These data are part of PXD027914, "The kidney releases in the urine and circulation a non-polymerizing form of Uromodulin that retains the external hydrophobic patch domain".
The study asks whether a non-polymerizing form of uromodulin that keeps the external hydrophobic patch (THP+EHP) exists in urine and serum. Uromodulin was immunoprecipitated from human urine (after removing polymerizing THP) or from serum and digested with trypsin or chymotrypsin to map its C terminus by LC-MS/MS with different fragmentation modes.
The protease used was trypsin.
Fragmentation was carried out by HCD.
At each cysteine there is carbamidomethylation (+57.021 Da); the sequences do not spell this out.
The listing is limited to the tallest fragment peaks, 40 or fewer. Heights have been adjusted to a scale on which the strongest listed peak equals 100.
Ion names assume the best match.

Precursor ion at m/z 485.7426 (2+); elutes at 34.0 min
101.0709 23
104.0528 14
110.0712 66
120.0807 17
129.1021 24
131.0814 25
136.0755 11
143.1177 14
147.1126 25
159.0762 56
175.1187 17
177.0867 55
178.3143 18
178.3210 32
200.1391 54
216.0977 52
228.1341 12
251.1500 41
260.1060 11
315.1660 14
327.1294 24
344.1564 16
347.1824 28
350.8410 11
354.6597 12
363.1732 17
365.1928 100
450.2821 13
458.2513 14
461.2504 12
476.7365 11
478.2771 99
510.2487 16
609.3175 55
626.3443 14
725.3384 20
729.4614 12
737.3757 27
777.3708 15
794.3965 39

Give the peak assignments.
177.0867,y2
228.1341,b2
365.1928,b3
478.2771,b4
609.3175,b5
737.3757,b6
794.3965,b7
159.0762,y2-18
216.0977,y3-18
344.1564,y4-18
725.3384,y7-18
363.1732,y7-18^2
347.1824,b3-18
461.2504,b4-17
777.3708,b7-17
200.1391,a2
450.2821,a4
476.7365,parent-18^2
251.1500,internal-LH
260.1060,internal-MQ
510.2487,internal-HLMQ
101.0709,Imm-Q
104.0528,Imm-M
110.0712,Imm-H

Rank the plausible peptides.
NLHLMQGTG
Confidence: near certain
Other possibilities: none

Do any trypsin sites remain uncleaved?
Zero missed sites.

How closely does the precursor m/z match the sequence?
The error is +0.5 ppm, given a calculated m/z of 485.7424.

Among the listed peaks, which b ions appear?
b2, b3, b4, b5, b6 and b7.

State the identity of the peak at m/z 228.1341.
m/z 228.1341 is assigned as b2, that is, the first 2 residues (NL), charge 1+.